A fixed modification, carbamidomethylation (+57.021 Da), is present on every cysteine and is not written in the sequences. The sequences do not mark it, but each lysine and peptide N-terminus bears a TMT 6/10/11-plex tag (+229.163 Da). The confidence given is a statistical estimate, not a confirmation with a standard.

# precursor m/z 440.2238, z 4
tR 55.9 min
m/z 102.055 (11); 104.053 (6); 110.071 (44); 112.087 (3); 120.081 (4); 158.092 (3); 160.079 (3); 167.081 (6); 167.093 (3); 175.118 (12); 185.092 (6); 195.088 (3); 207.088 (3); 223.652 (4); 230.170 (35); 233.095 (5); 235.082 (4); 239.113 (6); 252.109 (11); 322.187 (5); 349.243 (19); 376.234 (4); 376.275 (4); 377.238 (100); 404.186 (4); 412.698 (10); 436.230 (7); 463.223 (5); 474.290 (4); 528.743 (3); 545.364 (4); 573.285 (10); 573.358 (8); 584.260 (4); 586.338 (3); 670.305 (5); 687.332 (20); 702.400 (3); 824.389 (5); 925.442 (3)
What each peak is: 102.06 is Imm-E; 104.05 is Imm-M; 110.07 is Imm-H; 112.09 is Imm-R-NH3; 120.08 is Imm-F; 158.09 is y(1)-NH3; 175.12 is y(1); 230.17 is intact tag; 233.10 is internal-MT; 239.11 is internal-TH; 252.11 is internal-HN; 322.19 is y(2); 349.24 is a(1); 377.24 is b(1); 404.19 is y(6)-NH3²⁺; 412.70 is y(6)²⁺; 436.23 is y(3); 463.22 is y(7)²⁺; 474.29 is b(2); 528.74 is y(8)²⁺; 545.36 is a(3); 573.29 is y(4); 573.36 is b(3); 584.26 is y(9)-H2O²⁺; 670.31 is y(5)-NH3; 687.33 is y(5); 702.40 is b(4); 824.39 is y(6); 925.44 is y(7)
ID: FPVEMTHNHNFR
Confidence in the match: almost certain, 99%
Modifications: only the fixed ones | Chemical formula: C76[13C]4H117N22[15N]O20S | Precursor mass error: -0.5 ppm | Backbone bonds with an ion: 11 of 11 | Protein match: Serpin family D member 1 (SERPIND1, F6R4P6) | Protein positions: 370-381 | Protein's organism: Bos taurus | Observed mass: 1756.866 Da | Order not fixed by the main ion series: none

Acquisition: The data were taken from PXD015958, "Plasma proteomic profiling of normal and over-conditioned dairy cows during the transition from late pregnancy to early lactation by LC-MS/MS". This sample is of Bos taurus origin. Sample conditions: strain: Holstein; material: blood plasma. Digestion protease: trypsin. Which instrument? Q Exactive Plus.